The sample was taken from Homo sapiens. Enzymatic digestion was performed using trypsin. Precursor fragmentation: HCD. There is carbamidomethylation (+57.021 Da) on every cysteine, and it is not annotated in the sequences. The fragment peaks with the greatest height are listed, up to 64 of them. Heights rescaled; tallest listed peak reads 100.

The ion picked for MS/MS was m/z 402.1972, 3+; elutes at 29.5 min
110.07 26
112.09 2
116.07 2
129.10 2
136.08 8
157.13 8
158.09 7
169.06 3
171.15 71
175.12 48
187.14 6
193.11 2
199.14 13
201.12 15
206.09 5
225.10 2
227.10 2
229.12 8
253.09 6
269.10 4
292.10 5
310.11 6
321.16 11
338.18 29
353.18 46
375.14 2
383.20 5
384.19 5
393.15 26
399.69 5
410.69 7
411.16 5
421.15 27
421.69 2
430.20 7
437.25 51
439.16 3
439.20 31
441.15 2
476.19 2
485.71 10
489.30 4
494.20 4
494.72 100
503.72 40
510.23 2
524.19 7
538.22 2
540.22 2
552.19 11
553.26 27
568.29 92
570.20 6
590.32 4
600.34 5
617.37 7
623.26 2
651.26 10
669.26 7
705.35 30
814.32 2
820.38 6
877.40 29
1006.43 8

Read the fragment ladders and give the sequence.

The precursor's neutral mass is 1203.570 Da, given m/z 402.1972 and charge 3+.

y series | from C-terminus | start H2O + H+ (19.018):
y1 175.12: +156.10 = R
y2 338.18: +163.06 = Y
y3 437.25: +99.07 = V
y4 568.29: +131.04 = M
y5 705.35: +137.06 = H
y6 820.38: +115.03 = maybe D
y7 877.40: +57.02 = G
y8 1006.43: +129.03 = E
Gap between the last y ion and the whole peptide (MH+): 198.15 = maybe V + V

Combined: [198.15 Da]EG[115.03 Da]HMVYR. These steps give only the mass of each gap.

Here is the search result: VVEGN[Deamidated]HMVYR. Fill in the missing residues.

198.15: VV, 198.137 by calculation
115.03: N[Deamidated], 115.027 by calculation
Its calculated mass is 1203.571 Da, and the precursor gives 1203.570.

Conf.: 0.99
Fragment ions: 175.12 -> y1 +R; 338.18 -> y2 +Y; 437.25 -> y3 +V; 568.29 -> y4 +M; 705.35 -> y5 +H; 353.18 -> y5^2+; 820.38 -> y6 +N[Deamidated]; 410.69 -> y6^2+; 877.40 -> y7 +G; 439.20 -> y7^2+; 1006.43 -> y8 +E; 503.72 -> y8^2+; 553.26 -> y9^2+ +V; 199.14 -> b2 +VV; 158.09 -> y1-NH3; 321.16 -> y2-NH3; 494.72 -> y8-H2O^2+; 171.15 -> a2; 201.12 -> internal VE-CO; 225.10 -> internal N[Deamidated]H-CO; 229.12 -> internal VE; 253.09 -> internal N[Deamidated]H; 269.10 -> internal HM; 310.11 -> internal GN[Deamidated]H; 439.16 -> internal EGN[Deamidated]H; 441.15 -> internal GN[Deamidated]HM; 110.07 -> H immonium; 112.09 -> R-NH3 immonium; 136.08 -> Y immonium